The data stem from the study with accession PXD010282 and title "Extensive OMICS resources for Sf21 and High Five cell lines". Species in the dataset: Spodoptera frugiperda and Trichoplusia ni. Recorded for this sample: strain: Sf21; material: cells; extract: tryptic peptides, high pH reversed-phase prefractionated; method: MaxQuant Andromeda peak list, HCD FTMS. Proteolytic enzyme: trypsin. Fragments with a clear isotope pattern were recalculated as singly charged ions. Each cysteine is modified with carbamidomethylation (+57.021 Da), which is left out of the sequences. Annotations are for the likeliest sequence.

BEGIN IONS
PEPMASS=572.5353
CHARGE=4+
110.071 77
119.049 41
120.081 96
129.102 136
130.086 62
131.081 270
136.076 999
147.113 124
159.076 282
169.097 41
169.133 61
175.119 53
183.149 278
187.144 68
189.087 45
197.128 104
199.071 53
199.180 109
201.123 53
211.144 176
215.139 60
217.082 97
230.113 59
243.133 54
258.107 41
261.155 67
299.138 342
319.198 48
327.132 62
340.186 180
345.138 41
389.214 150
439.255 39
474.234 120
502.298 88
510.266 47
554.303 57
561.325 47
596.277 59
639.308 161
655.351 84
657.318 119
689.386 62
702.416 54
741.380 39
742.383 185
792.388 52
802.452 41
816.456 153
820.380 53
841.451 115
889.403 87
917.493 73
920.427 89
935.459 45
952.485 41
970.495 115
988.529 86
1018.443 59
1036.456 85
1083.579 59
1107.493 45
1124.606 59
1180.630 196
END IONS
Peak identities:
- y1, 147.113
- y5, 554.303
- y6, 655.351
- y7, 742.383
- y8, 841.451
- y9, 970.495
- y10, 1083.579
- y11, 1180.630
- b2, 243.133
- b5, 657.318
- b6, 820.380
- b8, 1036.456
- b9, 1107.493
- y1-H2O, 129.102
- y1-NH3, 130.086
- y9-H2O, 952.485
- b4-H2O, 510.266
- b5-H2O, 639.308
- b7-H2O, 889.403
- b8-H2O, 1018.443
- a2, 215.139
- a6, 792.388
- int TG-CO, 131.081
- int TG, 159.076
- int AP, 169.097
- int PL-CO, 183.149
- int ST, 189.087
- int SE-H2O, 199.071
- int PL, 211.144
- int SE, 217.082
- int PLE, 340.186
- int PLEV, 439.255
- imm H, 110.071
- imm Y, 136.076
Plausible peptides: {"ELREEYSEAPLEVSTGNHVK": "99%"}
Modifications: none
Theoretical neutral mass: 2286.1128 Da
Precursor mass error: -0.3 ppm
Cleavages seen: 12 of 19
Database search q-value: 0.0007